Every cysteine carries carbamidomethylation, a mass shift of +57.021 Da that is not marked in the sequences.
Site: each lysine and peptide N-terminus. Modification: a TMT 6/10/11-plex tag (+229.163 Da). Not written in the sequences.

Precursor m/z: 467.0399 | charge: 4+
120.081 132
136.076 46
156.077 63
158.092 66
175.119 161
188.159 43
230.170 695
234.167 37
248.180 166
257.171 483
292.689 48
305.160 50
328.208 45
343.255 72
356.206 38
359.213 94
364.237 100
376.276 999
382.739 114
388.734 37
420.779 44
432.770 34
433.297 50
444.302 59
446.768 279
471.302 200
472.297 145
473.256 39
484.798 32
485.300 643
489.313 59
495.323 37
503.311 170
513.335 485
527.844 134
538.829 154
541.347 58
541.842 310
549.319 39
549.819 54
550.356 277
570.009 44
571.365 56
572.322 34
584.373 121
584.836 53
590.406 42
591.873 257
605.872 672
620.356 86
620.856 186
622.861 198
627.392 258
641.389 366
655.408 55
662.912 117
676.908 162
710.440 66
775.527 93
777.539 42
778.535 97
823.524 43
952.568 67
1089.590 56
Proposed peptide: ELVRLEIQAAHK 0.99
Theoretical neutral mass: 1864.1300 Da | Precursor mass error: +0.3 ppm | Protein match: Protein FAM83E (FAM83E, Q2M2I3) | Organism: Homo sapiens | Order taken from the database: none
Peak annotations:
376.276	y1
513.335	y2
257.171	y2^2+
584.373	y3
292.689	y3^2+
655.408	y4
328.208	y4^2+
359.213	b1
472.297	b2
571.365	b3
364.237	b4^2+
420.779	b5^2+
485.300	b6^2+
541.842	b7^2+
605.872	b8^2+
641.389	b9^2+
676.908	b10^2+
495.323	y2-H2O
710.440	b4-NH3
823.524	b5-NH3
952.568	b6-NH3
444.302	a2
230.170	tag ion

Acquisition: The specimen is from Homo sapiens. Sample details: material: lung tissue; clinical group: never-smoker lung adenocarcinoma without EGFR or ALK alteration; extract: tryptic peptides, high-pH reversed-phase fraction, global proteome; fraction: 8. Peptides were generated by digestion with trypsin. Spectra from Q Exactive, fragmentation method HCD.